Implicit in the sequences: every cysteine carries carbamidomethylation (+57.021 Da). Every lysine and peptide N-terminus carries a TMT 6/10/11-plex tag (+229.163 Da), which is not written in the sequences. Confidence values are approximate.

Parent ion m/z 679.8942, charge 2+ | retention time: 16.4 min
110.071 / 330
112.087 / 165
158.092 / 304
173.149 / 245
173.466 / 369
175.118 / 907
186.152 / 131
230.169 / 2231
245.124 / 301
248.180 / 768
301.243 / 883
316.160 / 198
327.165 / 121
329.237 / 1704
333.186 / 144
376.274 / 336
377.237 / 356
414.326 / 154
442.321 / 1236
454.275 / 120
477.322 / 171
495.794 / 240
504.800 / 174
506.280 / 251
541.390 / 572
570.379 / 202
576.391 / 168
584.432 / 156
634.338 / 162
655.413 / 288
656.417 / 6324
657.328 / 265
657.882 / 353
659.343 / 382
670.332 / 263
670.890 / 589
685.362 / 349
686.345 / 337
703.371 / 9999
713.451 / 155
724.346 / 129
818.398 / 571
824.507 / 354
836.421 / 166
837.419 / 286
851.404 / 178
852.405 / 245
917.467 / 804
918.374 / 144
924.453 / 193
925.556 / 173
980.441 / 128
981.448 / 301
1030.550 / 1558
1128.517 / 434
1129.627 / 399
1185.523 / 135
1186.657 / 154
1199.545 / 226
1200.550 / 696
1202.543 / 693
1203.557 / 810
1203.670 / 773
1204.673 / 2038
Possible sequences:
1) VIVDPATTASR - 0.99
Modifications: only the fixed ones | Mass error: -2.2 ppm | Backbone bonds with an ion: 8 of 10 | Source protein: Peptide transporter-like protein (CTHT_0062400, G0SE47) | Precursor neutral mass: 1357.774 Da | Order not fixed by the main ion series: P5-A6, A9-S10
Matched peaks:
110.071 / 330 [?]
112.087 / 165 [immonium R-NH3]
158.092 / 304 [y1-NH3]
173.149 / 245 [?]
173.466 / 369 [?]
175.118 / 907 [y1]
186.152 / 131 [?]
230.169 / 2231 [cleaved tag]
245.124 / 301 [y2-NH3]
248.180 / 768 [?]
301.243 / 883 [a1]
316.160 / 198 [y3-NH3]
327.165 / 121 [?]
329.237 / 1704 [b1]
333.186 / 144 [y3]
376.274 / 336 [?]
377.237 / 356 [?]
414.326 / 154 [a2]
442.321 / 1236 [b2]
454.275 / 120 [?]
477.322 / 171 [?]
495.794 / 240 [?]
504.800 / 174 [?]
506.280 / 251 [?]
541.390 / 572 [b3]
570.379 / 202 [?]
576.391 / 168 [?]
584.432 / 156 [?]
634.338 / 162 [?]
655.413 / 288 [?]
656.417 / 6324 [b4]
657.328 / 265 [?]
657.882 / 353 [?]
659.343 / 382 [?]
670.332 / 263 [?]
670.890 / 589 [parent-H2O^2]
685.362 / 349 [y7-H2O]
686.345 / 337 [y7-NH3]
703.371 / 9999 [y7]
713.451 / 155 [?]
724.346 / 129 [?]
818.398 / 571 [y8]
824.507 / 354 [b6]
836.421 / 166 [?]
837.419 / 286 [?]
851.404 / 178 [?]
852.405 / 245 [?]
917.467 / 804 [y9]
918.374 / 144 [?]
924.453 / 193 [?]
925.556 / 173 [b7]
980.441 / 128 [?]
981.448 / 301 [?]
1030.550 / 1558 [y10]
1128.517 / 434 [?]
1129.627 / 399 [?]
1185.523 / 135 [?]
1186.657 / 154 [?]
1199.545 / 226 [?]
1200.550 / 696 [?]
1202.543 / 693 [?]
1203.557 / 810 [?]
1203.670 / 773 [?]
1204.673 / 2038 [?]
Probably co-isolated: FEQAMSTTGR, charge 2, m/z 678.84; its peaks: b2 at 506.280; b3 at 634.338; b5 at 836.421; y8 at 851.404; y9 at 980.441

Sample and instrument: The origin of the sample is Thermochaetoides thermophila. Recorded for this sample: strain: CGMCC 3.17990; material: mycelium; medium: CCM medium; time: 3 days growth; temperature: 30, 50 and 55 °C mixed in one TMT set; fraction: 7. Digestion protease: trypsin. Precursors were fragmented using HCD; instrument: Q Exactive Plus.